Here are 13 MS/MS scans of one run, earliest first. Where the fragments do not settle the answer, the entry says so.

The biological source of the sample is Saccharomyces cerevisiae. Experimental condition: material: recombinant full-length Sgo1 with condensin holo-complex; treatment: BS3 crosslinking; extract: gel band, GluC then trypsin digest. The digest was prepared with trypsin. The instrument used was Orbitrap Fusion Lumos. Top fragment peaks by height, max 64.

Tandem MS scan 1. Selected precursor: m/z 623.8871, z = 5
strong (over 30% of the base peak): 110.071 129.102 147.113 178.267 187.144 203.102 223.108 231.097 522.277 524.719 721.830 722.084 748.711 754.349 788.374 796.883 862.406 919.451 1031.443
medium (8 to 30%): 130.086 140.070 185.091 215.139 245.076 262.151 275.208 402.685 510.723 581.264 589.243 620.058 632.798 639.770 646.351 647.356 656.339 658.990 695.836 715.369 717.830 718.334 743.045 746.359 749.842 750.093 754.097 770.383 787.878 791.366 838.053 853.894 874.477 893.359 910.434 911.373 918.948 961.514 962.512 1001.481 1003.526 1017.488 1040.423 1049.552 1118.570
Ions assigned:
ion	m/z
y1	147.11
y2	275.21
y7	874.48
y8	961.51
y12²⁺	695.84
y13²⁺	746.36
y14²⁺	796.88
y15²⁺	862.41
y16²⁺	918.95
y20³⁺	754.35
b2	231.10
b11²⁺	639.77
y1-H2O	129.10
y1-NH3	130.09
y14-H2O²⁺	787.88
y14-NH3²⁺	788.37
y15-NH3²⁺	853.89
y16-NH3²⁺	910.43
a2	203.10
imm. H	110.07
y16²⁺ M+1	919.45
y8 M+1	962.51
Putative peptide: TEDEIHEDTAHLMTTSNNNSNNKNEKK at M+1
Match probability: 90%
Alternatives: n/a
Matched intensity: 39%

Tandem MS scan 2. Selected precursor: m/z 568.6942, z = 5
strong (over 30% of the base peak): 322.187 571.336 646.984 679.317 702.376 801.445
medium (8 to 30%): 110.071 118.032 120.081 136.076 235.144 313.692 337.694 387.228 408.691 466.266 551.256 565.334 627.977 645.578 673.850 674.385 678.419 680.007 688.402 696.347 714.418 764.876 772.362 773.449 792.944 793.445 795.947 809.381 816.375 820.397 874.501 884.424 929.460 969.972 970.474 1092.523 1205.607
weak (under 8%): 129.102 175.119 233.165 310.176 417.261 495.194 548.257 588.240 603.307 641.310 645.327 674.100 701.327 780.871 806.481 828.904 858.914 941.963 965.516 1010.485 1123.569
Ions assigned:
ion	m/z
y1	175.12
y2	322.19
y4	551.26
y5	679.32
y6	816.38
y6²⁺	408.69
y7	929.46
y8	1092.52
y9	1205.61
y9²⁺	603.31
y10²⁺	696.35
y11²⁺	764.88
y12²⁺	828.90
y14³⁺	627.98
y15²⁺	969.97
y15³⁺	646.98
y16³⁺	680.01
b3	417.26
b5	571.34
b6	702.38
b7	801.45
y12-NH3²⁺	820.40
y13-NH3²⁺	884.42
a2	233.17
a6	674.39
a7	773.45
internal HQND	495.19
imm. H	110.07
imm. F	120.08
imm. Y	136.08
y15²⁺ M+1	970.47
Putative peptide: FIRPGMVVGPQQHWLYLHQNDFR at M+1
Match probability: 99%
Alternatives: n/a
Matched intensity: 67%

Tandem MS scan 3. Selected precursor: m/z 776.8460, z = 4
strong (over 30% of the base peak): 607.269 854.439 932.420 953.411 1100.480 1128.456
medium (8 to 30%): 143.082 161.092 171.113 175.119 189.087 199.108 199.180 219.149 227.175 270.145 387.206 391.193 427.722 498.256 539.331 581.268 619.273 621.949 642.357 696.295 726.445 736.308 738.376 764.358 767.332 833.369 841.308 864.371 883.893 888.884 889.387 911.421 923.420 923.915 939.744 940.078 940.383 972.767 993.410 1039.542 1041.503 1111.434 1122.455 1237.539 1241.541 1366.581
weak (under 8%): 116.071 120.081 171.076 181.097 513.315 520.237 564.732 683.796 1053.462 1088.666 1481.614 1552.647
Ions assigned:
ion	m/z
y1	175.12
y4	581.27
y5	696.30
y6	767.33
y7	953.41
y8	1100.48
y9	1237.54
y9²⁺	619.27
y10	1366.58
y10²⁺	683.80
y11	1481.61
y12	1552.65
y13²⁺	833.37
y14²⁺	883.89
y15²⁺	932.42
y15³⁺	621.95
y24³⁺	939.74
y25³⁺	972.77
b2	189.09
b11	1128.46
b11²⁺	564.73
b12	1241.54
y15-H2O²⁺	923.42
b2-H2O	171.08
b3-H2O	270.15
b11-NH3	1111.43
a2	161.09
internal PT-CO	171.11
internal PT-H2O	181.10
internal PT	199.11
internal PTIAD	498.26
imm. F	120.08
y15-H2O²⁺ M+1	923.92
y24³⁺ M+1	940.08
Putative peptide: STVSAN(+0.98)HSNNDIPTIADEHFWADNYER
Match probability: 40%
Alternatives: STVSANHSN(+0.98)NDIPTIADEHFWADNYER (40%); STVSANHSNN(+0.98)DIPTIADEHFWADNYER (15%)
The doubt is over which residue is modified.

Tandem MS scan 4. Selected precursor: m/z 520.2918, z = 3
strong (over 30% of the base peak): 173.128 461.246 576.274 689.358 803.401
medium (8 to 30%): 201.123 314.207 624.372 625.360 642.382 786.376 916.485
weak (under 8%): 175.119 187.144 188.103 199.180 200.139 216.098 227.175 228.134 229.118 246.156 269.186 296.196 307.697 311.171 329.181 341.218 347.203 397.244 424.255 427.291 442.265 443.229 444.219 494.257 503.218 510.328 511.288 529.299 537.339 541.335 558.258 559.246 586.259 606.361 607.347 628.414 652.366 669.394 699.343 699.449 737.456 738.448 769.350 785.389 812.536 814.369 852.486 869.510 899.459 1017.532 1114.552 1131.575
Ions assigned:
ion	m/z
y1	175.12
y2	246.16
y3	347.20
y4	461.25
y5	576.27
y6	689.36
y7	803.40
y8	916.49
y9	1017.53
y10	1131.58
b2	201.12
b3	314.21
b4	427.29
b5	541.34
b6	642.38
b8	869.51
y4-NH3	444.22
y5-H2O	558.26
y5-NH3	559.25
y7-H2O	785.39
y7-NH3	786.38
y8-NH3	899.46
y10-NH3	1114.55
b3-H2O	296.20
b6-H2O	624.37
b6-NH3	625.36
b7-H2O	737.46
b8-NH3	852.49
a2	173.13
internal NT-CO	188.10
internal LL-CO	199.18
internal LN-CO	200.14
internal NT	216.10
internal LL	227.18
internal LN	228.13
internal ID	229.12
internal LNT-H2O	311.17
internal LNT	329.18
internal LLN	341.22
internal LLNT	442.27
Putative peptide: SLLLNTLNIDNTAR at M+1
Match probability: 99%
Alternatives: n/a
Matched intensity: 87%

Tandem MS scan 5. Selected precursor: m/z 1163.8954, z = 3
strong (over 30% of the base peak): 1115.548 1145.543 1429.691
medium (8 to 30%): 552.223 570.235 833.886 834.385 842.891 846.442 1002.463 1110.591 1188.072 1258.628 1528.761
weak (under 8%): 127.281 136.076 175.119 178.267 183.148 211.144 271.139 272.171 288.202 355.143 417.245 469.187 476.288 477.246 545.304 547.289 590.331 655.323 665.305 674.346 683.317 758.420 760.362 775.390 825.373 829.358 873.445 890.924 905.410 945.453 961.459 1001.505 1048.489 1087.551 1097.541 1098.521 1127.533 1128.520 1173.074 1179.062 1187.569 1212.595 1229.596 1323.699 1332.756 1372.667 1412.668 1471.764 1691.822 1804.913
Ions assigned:
ion	m/z
y1	175.12
y2	288.20
y3	417.25
y4	545.30
y5	674.35
y6	775.39
y8	961.46
y9	1048.49
y10	1145.54
y11	1258.63
y12	1372.67
y13	1429.69
y14	1528.76
y15	1691.82
y16	1804.91
y21²⁺	1187.57
b2	211.14
b5	476.29
b6	590.33
b8	758.42
b9	873.45
b10	1001.51
b11	1115.55
b12	1212.60
y10-H2O	1127.53
y10-NH3	1128.52
y13-NH3	1412.67
y21-NH3²⁺	1179.06
b11-H2O	1097.54
b11-NH3	1098.52
a2	183.15
a11	1087.55
internal VGN	271.14
internal PPC(+57.02)	355.14
internal NPPC(+57.02)	469.19
internal PPPAN	477.25
internal PPC(+57.02)NT	570.24
internal PPC(+57.02)NTL	683.32
imm. Y	136.08
y21²⁺ M+1	1188.07
Putative peptide: IPPPANPADQNPPC(+57.02)NTLYVGNLPSDATEQELR at M+1
Match probability: 98%
Alternatives: n/a
Matched intensity: 72%

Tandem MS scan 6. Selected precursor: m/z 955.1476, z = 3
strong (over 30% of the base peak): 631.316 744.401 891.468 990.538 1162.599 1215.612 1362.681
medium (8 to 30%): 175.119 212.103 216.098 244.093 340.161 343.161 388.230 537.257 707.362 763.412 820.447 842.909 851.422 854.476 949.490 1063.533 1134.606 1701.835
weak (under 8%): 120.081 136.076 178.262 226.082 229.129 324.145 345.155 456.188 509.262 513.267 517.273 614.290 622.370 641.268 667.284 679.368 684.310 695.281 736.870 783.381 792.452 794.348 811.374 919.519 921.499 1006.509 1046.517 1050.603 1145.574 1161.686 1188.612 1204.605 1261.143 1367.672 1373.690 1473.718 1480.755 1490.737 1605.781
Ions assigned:
ion	m/z
y1	175.12
y3	388.23
y4	517.27
y5	631.32
y6	744.40
y7	891.47
y8	990.54
y13	1490.74
y15	1701.84
y15²⁺	851.42
y22²⁺	1204.61
y23²⁺	1261.14
b2	244.09
b3	343.16
b5	513.27
b7	763.41
b8	949.49
b9	1006.51
b10	1063.53
b11	1162.60
b13	1373.69
y5-NH3	614.29
y11-NH3	1215.61
y12-NH3	1362.68
y13-NH3	1473.72
y13-H2O²⁺	736.87
y15-NH3²⁺	842.91
b2-H2O	226.08
b11-NH3	1145.57
a2	216.10
a8	921.50
a11	1134.61
internal PN	212.10
internal HW	324.15
internal PNE(-18.01)FNG	641.27
imm. F	120.08
Putative peptide: NEVIGIHWGGVPNE(-18.01)FNGAVFINENVR
Match probability: 85%
Alternatives: n/a
Precursor mass error: +0.3 ppm
Matched intensity: 78%

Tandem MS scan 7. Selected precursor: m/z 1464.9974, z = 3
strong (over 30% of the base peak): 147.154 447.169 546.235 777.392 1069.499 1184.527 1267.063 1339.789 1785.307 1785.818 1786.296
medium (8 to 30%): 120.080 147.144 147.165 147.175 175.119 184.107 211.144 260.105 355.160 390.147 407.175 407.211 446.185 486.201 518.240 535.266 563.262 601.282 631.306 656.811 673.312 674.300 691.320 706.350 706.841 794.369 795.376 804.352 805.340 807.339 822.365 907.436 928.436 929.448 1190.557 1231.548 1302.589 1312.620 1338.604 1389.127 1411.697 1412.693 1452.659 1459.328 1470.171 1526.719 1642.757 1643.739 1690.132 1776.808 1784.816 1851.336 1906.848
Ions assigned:
ion	m/z
y1	175.12
y7	777.39
y9	1069.50
y10	1184.53
y11	1312.62
y11²⁺	656.81
y12	1411.70
y12²⁺	706.35
y13	1526.72
y16²⁺	928.44
y32²⁺	1784.82
b2	260.11
b3	407.18
b5	563.26
b6	691.32
b7	822.37
b12	1452.66
b3-NH3	390.15
b4-H2O	446.19
b4-NH3	447.17
b5-NH3	546.24
b6-H2O	673.31
b6-NH3	674.30
b7-H2O	804.35
b7-NH3	805.34
a5	535.27
a7	794.37
internal PEQ	355.16
internal QMPE	486.20
internal PEQYI	631.31
imm. F	120.08
a7 M+1	795.38
y12 M+1	1412.69
y32²⁺ M+1	1785.31
y32²⁺ M+2	1785.82
Putative peptide: QMFGVQMPEQYIYTAAAGC(+57.02)TTADTIDDVKDYEGTLEAMR at M+3
Match probability: 90%
Alternatives: n/a
Matched intensity: 57%

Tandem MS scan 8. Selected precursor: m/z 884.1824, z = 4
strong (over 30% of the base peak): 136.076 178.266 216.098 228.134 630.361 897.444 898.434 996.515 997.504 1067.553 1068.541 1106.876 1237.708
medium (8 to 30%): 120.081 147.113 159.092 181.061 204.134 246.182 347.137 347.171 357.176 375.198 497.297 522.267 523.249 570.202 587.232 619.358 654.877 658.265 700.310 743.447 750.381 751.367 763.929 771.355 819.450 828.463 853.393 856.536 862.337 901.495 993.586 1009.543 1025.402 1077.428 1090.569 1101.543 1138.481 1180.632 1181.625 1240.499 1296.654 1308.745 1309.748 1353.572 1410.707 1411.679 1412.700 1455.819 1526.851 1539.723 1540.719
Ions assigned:
ion	m/z
y1	147.11
y2	246.18
y5	630.36
y6	743.45
y7	856.54
y8	993.59
y8²⁺	497.30
y10	1237.71
y10²⁺	619.36
y11	1308.75
y11²⁺	654.88
y12	1455.82
y13	1526.85
y13²⁺	763.93
y15²⁺	901.50
y18²⁺	1090.57
b2	216.10
b3	347.14
b9	1077.43
b10	1240.50
b11	1353.57
y14-NH3²⁺	819.45
internal FQA	347.17
imm. F	120.08
imm. Y	136.08
imm. W	159.09
y11 M+1	1309.75
Putative peptide: SQMTYEEHAYIYNTFQAFAPFHLLPTWVK at M+1
Match probability: 99%
Alternatives: n/a
Matched intensity: 42%

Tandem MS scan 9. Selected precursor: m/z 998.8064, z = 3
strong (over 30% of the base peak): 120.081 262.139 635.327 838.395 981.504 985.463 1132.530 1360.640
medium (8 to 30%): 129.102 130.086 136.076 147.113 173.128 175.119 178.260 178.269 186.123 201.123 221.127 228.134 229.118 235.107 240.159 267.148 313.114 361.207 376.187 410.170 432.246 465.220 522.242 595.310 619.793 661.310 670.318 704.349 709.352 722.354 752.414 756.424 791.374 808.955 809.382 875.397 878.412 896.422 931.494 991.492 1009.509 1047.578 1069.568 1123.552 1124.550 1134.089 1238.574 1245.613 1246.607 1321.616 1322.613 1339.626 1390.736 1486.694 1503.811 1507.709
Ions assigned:
ion	m/z
y1	147.11
y2	262.14
y3	361.21
y4	432.25
y5	595.31
y6	709.35
y7	838.40
y8	985.46
y9	1132.53
y10	1245.61
y11	1360.64
y12	1507.71
y14²⁺	878.41
b4	465.22
b5	522.24
b6	635.33
b7	722.35
b8	809.38
b9	896.42
b10	1009.51
b11	1123.55
b12	1238.57
b12²⁺	619.79
b13	1339.63
b13²⁺	670.32
b14	1486.69
y1-H2O	129.10
y1-NH3	130.09
b7-H2O	704.35
b8-H2O	791.37
b10-H2O	991.49
b13-H2O	1321.62
b13-H2O²⁺	661.31
a2	186.12
internal IS-CO	173.13
internal IS	201.12
internal LN	228.13
internal DI	229.12
internal YA	235.11
internal FDI	376.19
internal FFD	410.17
imm. F	120.08
imm. Y	136.08
b11 M+1	1124.55
y10 M+1	1246.61
b13-H2O M+1	1322.61
Putative peptide: NVNHGISSSLNDTFFDIFFENYAVDK at M+1
Match probability: 99%
Alternatives: n/a
Matched intensity: 79%

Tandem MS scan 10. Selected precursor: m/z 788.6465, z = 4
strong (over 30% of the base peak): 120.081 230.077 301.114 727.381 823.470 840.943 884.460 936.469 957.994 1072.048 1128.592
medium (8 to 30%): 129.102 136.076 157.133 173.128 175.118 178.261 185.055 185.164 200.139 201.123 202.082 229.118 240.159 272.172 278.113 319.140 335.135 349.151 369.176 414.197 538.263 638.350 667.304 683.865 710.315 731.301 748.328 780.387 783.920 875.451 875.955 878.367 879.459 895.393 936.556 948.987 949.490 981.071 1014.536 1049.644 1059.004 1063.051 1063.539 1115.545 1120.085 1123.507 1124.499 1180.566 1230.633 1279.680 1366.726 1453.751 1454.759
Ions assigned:
ion	m/z
y5	638.35
y7	823.47
y8	936.56
y9	1049.64
y11	1279.68
y12	1366.73
y12²⁺	683.87
y13	1453.75
y13²⁺	727.38
y14²⁺	783.92
y15²⁺	840.94
y16²⁺	884.46
y17²⁺	957.99
y18²⁺	1014.54
y19²⁺	1072.05
y20²⁺	1128.59
y22²⁺	1230.63
b2	230.08
b3	301.11
b4	414.20
b7	748.33
b8	895.39
b10	1123.51
y1-H2O	129.10
y16-H2O²⁺	875.45
y16-NH3²⁺	875.96
y17-H2O²⁺	948.99
y17-NH3²⁺	949.49
y19-H2O²⁺	1063.05
y19-NH3²⁺	1063.54
y20-NH3²⁺	1120.09
b7-NH3	731.30
b8-NH3	878.37
a2	202.08
internal LS-CO	173.13
internal LS	201.12
internal ID	229.12
internal YN	278.11
internal NGF	319.14
internal YNG	335.14
internal FSN	349.15
imm. F	120.08
imm. Y	136.08
y13 M+1	1454.76
Putative peptide: DNAIYNGFIDIFSNLSSDDLLGKESFKK at M+1
Match probability: 99%
Alternatives: n/a
Matched intensity: 80%

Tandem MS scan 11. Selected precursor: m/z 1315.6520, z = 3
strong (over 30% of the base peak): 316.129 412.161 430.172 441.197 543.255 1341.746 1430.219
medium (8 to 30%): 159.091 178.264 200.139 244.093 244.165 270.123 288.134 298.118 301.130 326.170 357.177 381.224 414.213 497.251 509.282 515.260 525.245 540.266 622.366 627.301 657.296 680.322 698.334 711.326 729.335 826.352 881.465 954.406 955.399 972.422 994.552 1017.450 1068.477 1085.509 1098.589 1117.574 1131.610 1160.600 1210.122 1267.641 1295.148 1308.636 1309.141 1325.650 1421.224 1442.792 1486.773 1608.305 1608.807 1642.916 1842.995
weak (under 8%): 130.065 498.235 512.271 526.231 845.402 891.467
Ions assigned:
ion	m/z
y2	244.17
y3	381.22
y5	509.28
y6	622.37
y8	881.47
y9	994.55
y10	1131.61
y12	1341.75
y13	1442.79
y15	1642.92
y17	1843.00
y22²⁺	1160.60
y23²⁺	1210.12
y24²⁺	1267.64
y27²⁺	1430.22
y28²⁺	1486.77
y30²⁺	1608.31
b2	316.13
b3	430.17
b4	543.26
b5	729.34
b7	972.42
b8	1085.51
y27-H2O²⁺	1421.22
b2-H2O	298.12
b3-H2O	412.16
b4-H2O	525.25
b4-NH3	526.23
b5-H2O	711.33
b6-NH3	826.35
b7-H2O	954.41
b7-NH3	955.40
b8-NH3	1068.48
a2	288.13
a4	515.26
internal NE	244.09
internal WN	301.13
internal PID	326.17
internal NEI	357.18
internal WNI	414.21
internal PIDD	441.20
internal PIDDV	540.27
internal PIDDVS	627.30
imm. W	159.09
y30²⁺ M+1	1608.81
Putative peptide: EWNIWNEIPIDDVSAFGDAESLTPLHLC(+57.02)VLGAHPK at M+1
Match probability: 99%
Alternatives: n/a
Matched intensity: 82%

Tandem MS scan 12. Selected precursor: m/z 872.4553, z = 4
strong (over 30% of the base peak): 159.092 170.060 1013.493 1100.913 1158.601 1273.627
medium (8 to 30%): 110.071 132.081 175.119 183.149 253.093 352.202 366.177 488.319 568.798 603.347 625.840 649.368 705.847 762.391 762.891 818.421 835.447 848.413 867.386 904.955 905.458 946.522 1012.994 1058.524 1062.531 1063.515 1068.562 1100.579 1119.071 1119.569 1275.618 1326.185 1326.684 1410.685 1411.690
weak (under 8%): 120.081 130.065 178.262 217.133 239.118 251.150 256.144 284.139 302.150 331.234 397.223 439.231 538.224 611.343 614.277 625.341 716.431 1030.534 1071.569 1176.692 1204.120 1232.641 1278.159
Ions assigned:
ion	m/z
y1	175.12
y4	488.32
y5	603.35
y6	716.43
y8	946.52
y10	1158.60
y11	1273.63
y12	1410.69
y12²⁺	705.85
y13²⁺	762.39
y15²⁺	848.41
y16²⁺	904.96
y18²⁺	1012.99
y19²⁺	1062.53
y20²⁺	1119.07
y22²⁺	1204.12
y24²⁺	1326.19
y28³⁺	1030.53
y30³⁺	1100.58
b2	284.14
b3	397.22
b7	835.45
b10²⁺	568.80
b11²⁺	625.34
a2	256.14
internal LH	251.15
internal HD	253.09
internal PFG	302.15
internal DIH	366.18
internal TSLH	439.23
internal PITSLH	649.37
imm. H	110.07
imm. F	120.08
imm. W	159.09
b11²⁺ M+1	625.84
y13²⁺ M+1	762.89
y16²⁺ M+1	905.46
y18²⁺ M+1	1013.49
y30³⁺ M+1	1100.91
y20²⁺ M+1	1119.57
y24²⁺ M+1	1326.68
y12 M+1	1411.69
Putative peptide: WPITSLHPFGILVSELGDIHDPDTEIDSILR at M+1
Match probability: 99%
Alternatives: n/a
Matched intensity: 76%

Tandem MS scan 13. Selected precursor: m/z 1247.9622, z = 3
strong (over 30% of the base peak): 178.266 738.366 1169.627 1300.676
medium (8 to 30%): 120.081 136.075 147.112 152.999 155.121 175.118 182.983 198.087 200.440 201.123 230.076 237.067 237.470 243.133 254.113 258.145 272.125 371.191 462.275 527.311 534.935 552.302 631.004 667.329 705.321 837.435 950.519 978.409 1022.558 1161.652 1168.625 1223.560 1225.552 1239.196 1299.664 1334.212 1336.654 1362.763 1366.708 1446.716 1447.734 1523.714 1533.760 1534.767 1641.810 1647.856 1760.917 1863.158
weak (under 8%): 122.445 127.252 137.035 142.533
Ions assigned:
ion	m/z
y1	147.11
y4	552.30
y5	667.33
y6	738.37
y7	837.44
y8	950.52
y10	1168.63
y11	1299.66
y13	1533.76
b11	1223.56
y2-H2O	258.15
b3-H2O	272.13
b4-H2O	371.19
b9-H2O	978.41
imm. F	120.08
imm. Y	136.08
y10 M+1	1169.63
y11 M+1	1300.68
y13 M+1	1534.77
Putative peptide: STTVNDSYQNIWLMQSLILSFMFALVADYLEK at M+1
Match probability: 90%
Alternatives: n/a
Matched intensity: 41%